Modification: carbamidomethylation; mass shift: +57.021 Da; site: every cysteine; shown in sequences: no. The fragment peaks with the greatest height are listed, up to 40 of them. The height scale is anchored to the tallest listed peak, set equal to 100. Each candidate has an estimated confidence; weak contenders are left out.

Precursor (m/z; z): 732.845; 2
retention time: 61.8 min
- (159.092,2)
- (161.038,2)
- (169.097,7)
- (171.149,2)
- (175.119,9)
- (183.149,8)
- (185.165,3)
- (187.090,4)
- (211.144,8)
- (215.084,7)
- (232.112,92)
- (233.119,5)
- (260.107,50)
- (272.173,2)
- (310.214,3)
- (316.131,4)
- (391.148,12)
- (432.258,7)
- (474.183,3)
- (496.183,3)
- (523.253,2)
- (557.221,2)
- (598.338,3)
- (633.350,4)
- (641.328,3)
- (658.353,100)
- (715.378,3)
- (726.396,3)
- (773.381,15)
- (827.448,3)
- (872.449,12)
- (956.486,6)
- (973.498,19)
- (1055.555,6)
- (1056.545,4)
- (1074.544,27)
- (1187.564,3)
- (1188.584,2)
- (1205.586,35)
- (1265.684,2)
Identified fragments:
m/z 175.119: y1 +R
m/z 432.258: y4 +TGV
m/z 658.353: y6 +PE
m/z 773.381: y7 +D
m/z 872.449: y8 +V
m/z 973.498: y9 +T
m/z 1074.544: y10 +T
m/z 1205.586: y11 +M
m/z 260.107: b2 +CV
m/z 391.148: b3 +M
m/z 641.328: y6-NH3
m/z 474.183: b4-H2O
m/z 232.112: a2
Peptide candidates:
  CVMTTVDPETGVR | almost certain, 99%
Elemental formula: C59H101N17O22S2
Explained intensity: 79%
Bonds covered: 8 of 12
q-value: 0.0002
Source protein: MOSC domain-containing protein (692954, A0A8R2RB64)
Precursor neutral mass: 1463.675 Da
Order not fixed by the main ion series: C1-V2, P8-E9, T10-V12

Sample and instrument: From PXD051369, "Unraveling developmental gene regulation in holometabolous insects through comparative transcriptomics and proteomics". The sample derives from Bombyx mori. Conditions of this sample: material: whole animal; time: egg, freshly laid (white); stage: egg. The protein sample was treated with trypsin for digestion. Fragmentation: HCD; instrument: Orbitrap Exploris 480.